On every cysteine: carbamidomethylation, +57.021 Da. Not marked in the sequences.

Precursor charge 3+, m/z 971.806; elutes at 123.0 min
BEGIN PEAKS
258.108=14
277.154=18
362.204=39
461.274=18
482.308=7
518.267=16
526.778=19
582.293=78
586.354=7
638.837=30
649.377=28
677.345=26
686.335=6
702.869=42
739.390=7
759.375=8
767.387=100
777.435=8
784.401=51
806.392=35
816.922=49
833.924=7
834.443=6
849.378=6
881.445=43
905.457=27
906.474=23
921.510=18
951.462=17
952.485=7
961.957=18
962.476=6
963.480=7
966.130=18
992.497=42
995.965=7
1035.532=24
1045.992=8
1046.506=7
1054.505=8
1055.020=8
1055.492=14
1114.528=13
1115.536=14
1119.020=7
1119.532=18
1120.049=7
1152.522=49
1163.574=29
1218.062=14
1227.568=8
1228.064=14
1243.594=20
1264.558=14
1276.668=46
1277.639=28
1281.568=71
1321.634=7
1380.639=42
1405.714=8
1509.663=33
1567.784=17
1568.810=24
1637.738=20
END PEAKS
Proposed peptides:
#1 HRELIQEEQIQEVECSVESEVSQK 99%
Formula: C120H197N35O47S | Calculated monoisotopic mass: 2912.3822 Da | Bonds covered: 16 of 23 | Neutral mass: 2912.396 Da
Annotation: y3 = 362.204, y4 = 461.274, y6 = 677.345, y7 = 806.392, y8 = 905.457, y9 = 992.497, y10 = 1152.522, y11 = 1281.568, y12 = 1380.639, y13 = 1509.663, y14 = 1637.738, b5 = 649.377, b6 = 777.435, b7 = 906.474, b8 = 1035.532, b8^2 = 518.267, b9 = 1163.574, b9^2 = 582.293, b10 = 1276.668, b10^2 = 638.837, b11^2 = 702.869, b12^2 = 767.387, b13^2 = 816.922, b14^2 = 881.445, b17^2 = 1054.505, b18^2 = 1119.020, y11-NH3 = 1264.558, b16-H2O^2 = 995.965, b17-NH3^2 = 1045.992, b20-H2O^2 = 1218.062, precursor-NH3^3 = 966.130, QE internal = 258.108

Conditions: The sample is from Homo sapiens. Experimental condition: strain: HEK293T; material: cells. Protease used: trypsin. The technique used to fragment the peptides was HCD.